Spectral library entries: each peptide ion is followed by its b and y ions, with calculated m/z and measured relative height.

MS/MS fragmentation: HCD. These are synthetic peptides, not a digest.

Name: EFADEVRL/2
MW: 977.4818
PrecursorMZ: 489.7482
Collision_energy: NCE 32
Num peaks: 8
132.102 9 y1
277.118 6 b2
288.203 21 y2
387.271 45 y3
516.314 51 y4
631.341 84 y5
702.378 100 y6
849.446 5 y7

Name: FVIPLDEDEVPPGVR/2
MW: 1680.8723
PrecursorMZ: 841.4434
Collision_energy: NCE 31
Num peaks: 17
175.119 3 y1
247.144 77 b2
360.228 7 b3
428.262 6 y4
457.281 2 b4
525.314 90 y5
624.383 12 y6
661.833 100 y12^2
718.375 24 y13^2
753.425 13 y7
868.452 12 y8
997.495 13 y9
1112.522 30 y10
1157.573 1 b10
1225.606 11 y11
1322.659 95 y12
1435.743 6 y13

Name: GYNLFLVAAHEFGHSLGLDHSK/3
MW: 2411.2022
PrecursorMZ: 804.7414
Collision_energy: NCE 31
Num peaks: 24
147.113 19 y1
221.092 39 b2
234.145 14 y2
300.161 6 y5^2
335.135 99 b3
371.204 39 y3
448.219 31 b4
486.231 10 y4
595.287 7 b5
656.336 26 y6
732.355 43 y13^2
767.873 29 y14^2
769.420 8 y7
803.392 65 y15^2
852.926 68 y16^2
856.452 26 y8
909.468 100 y17^2
983.003 100 y18^2
1039.545 25 y19^2
1050.533 22 y10
1096.566 29 y20^2
1197.601 31 y11
1326.644 17 y12
1463.703 10 y13

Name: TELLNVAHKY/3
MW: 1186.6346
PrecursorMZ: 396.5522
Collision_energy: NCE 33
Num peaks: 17
182.081 11 y1
224.121 4 y3^2
231.098 100 b2
259.640 4 y4^2
309.174 9 y5^2
310.176 80 y2
344.182 37 b3
366.195 12 y6^2
422.737 13 y7^2
447.235 84 y3
457.266 4 b4
479.279 6 y8^2
518.272 73 y4
571.309 4 b5
617.341 35 y5
731.383 73 y6
844.468 33 y7

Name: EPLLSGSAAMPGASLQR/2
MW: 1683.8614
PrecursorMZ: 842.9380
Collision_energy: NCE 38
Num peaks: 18
175.119 26 y1
227.103 11 b2
303.178 7 y2
340.187 10 b3
416.262 4 y3
453.271 6 b4
503.294 7 y4
574.331 3 y5
631.352 7 y6
728.405 100 y7
859.445 30 y8
930.483 40 y9
1001.520 29 y10
1088.552 22 y11
1145.573 54 y12
1232.605 87 y13
1345.689 19 y14
1458.773 6 y15

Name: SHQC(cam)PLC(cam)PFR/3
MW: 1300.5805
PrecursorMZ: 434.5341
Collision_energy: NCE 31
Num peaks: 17
175.119 31 y1
210.124 8 y3^2
225.098 16 b2
257.097 4 b4^2
290.139 3 y4^2
305.624 8 b5^2
322.187 9 y2
353.157 17 b3
362.166 4 b6^2
395.207 1 y6^2
419.240 100 y3
513.187 83 b4
579.271 75 y4
610.240 8 b5
692.355 6 y5
723.324 13 b6
789.408 2 y6

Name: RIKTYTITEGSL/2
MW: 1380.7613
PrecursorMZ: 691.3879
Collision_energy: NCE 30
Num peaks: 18
132.102 43 y1
219.134 71 y2
270.192 19 b2
276.155 29 y3
398.287 24 b3
405.198 29 y4
489.293 24 b8^2
506.246 48 y5
553.814 57 b9^2
582.325 67 b10^2
619.330 10 y6
625.841 48 b11^2
662.398 14 b5
763.446 38 b6
876.530 100 b7
977.578 52 b8
1106.620 48 b9
1163.642 33 b10

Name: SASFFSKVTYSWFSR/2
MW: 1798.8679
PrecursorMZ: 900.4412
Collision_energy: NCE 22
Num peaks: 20
175.119 14 y1
393.177 16 b4
409.219 24 y3
540.245 30 b5
595.299 19 y4
627.277 22 b6
682.331 41 y5
704.356 49 y11^2
755.372 32 b7
777.891 43 y12^2
821.407 78 y13^2
845.394 32 y6
854.441 49 b8
946.442 100 y7
955.488 27 b9
1045.510 95 y8
1118.552 22 b10
1173.605 32 y9
1205.584 19 b11
1260.637 68 y10

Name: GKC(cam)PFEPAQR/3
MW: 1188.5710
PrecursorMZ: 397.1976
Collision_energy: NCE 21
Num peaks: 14
175.119 3 y1
186.124 4 b2
236.137 60 y4^2
295.641 3 b5^2
303.178 6 y2
360.163 14 b6^2
374.215 11 y3
443.207 6 b4
444.208 3 b8^2
471.267 100 y4
502.735 3 y8^2
590.276 14 b5
600.310 5 y5
719.318 14 b6

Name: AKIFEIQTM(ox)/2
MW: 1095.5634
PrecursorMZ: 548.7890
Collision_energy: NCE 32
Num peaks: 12
166.053 92 y1
200.139 35 b2
267.101 100 y2
313.223 20 b3
395.159 16 y3
460.292 11 b4
508.244 7 y4
589.334 20 b5
637.286 1 y5
702.419 15 b6
830.477 8 b7
931.525 4 b8

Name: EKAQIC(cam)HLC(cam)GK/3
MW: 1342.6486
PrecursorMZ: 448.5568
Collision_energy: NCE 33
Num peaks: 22
147.113 17 y1
204.134 49 y2
258.145 5 b2
307.658 27 y5^2
329.182 6 b3
364.165 100 y3
387.673 45 y6^2
444.215 41 y7^2
457.241 4 b4
477.249 84 y4
508.244 12 y8^2
543.763 97 y9^2
570.325 2 b5
599.279 12 b10^2
607.810 9 y10^2
614.308 80 y5
730.355 2 b6
774.339 80 y6
867.414 3 b7
887.423 59 y7
1015.481 2 y8
1086.518 2 y9